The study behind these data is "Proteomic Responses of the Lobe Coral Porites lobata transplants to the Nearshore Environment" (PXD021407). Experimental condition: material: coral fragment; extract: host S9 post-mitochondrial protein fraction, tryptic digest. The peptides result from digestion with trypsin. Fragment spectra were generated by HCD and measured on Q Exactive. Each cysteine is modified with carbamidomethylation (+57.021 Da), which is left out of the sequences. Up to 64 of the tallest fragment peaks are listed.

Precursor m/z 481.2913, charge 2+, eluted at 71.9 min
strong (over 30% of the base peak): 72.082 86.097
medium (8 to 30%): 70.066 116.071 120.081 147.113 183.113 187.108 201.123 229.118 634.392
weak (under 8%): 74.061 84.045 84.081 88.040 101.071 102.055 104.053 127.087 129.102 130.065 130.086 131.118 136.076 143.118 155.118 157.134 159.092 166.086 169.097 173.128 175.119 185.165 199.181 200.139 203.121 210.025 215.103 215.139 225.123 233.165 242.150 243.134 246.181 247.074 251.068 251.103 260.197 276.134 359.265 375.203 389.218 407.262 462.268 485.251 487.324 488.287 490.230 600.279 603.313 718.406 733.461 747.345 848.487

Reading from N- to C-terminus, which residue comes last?
K = lysine.

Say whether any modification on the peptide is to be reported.
The answer is no.

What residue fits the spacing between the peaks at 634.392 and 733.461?
The step is 99.069; valine (V) has residue mass 99.068 and matches it.

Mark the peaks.
imm V = 72.082, imm Q-17 = 84.045, imm K-17 = 84.081, imm L/I = 86.097, imm D = 88.040, imm Q = 101.071, imm F = 120.081, y1-18 = 129.102, y1-17 = 130.086, y1 = 147.113, int DV-28 = 187.108, a2 = 201.123, int DV = 215.103, b2 = 229.118, int QL = 242.150, y2 = 246.181, int FQ = 276.134, y3 = 359.265, int VFQ = 375.203, int FQL = 389.218, y4 = 487.324, int VFQL = 488.287, int DVFQ = 490.230, b5 = 603.313, y5 = 634.392, y6 = 733.461, y7 = 848.487

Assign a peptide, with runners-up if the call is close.
LDVFQLVK (prob. 99%)

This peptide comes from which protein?
gamma-glutamylcyclotransferase (PLOB_00013091, A0ABN8QZQ1), residues 224 to 231.